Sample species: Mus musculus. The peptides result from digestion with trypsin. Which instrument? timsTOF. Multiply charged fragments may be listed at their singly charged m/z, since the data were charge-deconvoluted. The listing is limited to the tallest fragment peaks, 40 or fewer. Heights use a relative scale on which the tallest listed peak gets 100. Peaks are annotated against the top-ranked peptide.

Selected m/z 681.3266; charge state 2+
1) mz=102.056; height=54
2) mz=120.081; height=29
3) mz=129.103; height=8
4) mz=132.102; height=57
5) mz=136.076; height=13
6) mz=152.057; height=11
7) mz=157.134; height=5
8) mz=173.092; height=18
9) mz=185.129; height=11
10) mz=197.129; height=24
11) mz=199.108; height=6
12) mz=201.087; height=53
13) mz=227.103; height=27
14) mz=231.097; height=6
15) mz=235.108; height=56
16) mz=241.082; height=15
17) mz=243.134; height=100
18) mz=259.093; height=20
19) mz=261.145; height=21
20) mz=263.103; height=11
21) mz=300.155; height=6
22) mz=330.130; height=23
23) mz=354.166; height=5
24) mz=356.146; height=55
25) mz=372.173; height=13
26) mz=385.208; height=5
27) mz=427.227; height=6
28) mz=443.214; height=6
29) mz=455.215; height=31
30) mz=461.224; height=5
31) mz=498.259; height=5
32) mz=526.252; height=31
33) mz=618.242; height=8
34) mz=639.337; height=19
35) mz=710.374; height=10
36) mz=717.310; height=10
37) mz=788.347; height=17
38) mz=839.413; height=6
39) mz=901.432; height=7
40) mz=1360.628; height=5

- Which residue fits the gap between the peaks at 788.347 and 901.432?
  The spacing comes out at 113.085. That corresponds to leucine or isoleucine (L/I), residue mass 113.084.

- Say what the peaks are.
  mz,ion
102.056,imm. E
120.081,imm. F
132.102,y1
157.134,int(AI-CO)
173.092,int(AE-CO)
185.129,int(AI)
199.108,int(PE-CO)
201.087,int(AE)
227.103,int(PE)
231.097,int(EE-CO)
235.108,a2
241.082,int(EE-H2O)
243.134,y2-H2O
259.093,int(EE)
261.145,y2
263.103,b2
300.155,int(EVA)
330.130,int(AEE)
356.146,int(PEE)
372.173,y3-H2O
385.208,int(AIAE)
443.214,y4-H2O
455.215,int(PEEV)
461.224,y4
526.252,int(PEEVA)
618.242,b5
639.337,int(PEEVAI)
717.310,b6
788.347,b7
901.432,b8

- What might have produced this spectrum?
  DFPEEVAIAEEL (confidence 99%)

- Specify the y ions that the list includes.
  y1, y2 and y4.

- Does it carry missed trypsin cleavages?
  None were missed.

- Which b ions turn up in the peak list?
  b2, b5, b6, b7 and b8.

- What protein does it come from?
  Pro-glucagon (Gcg, P55095), residues 131 to 142.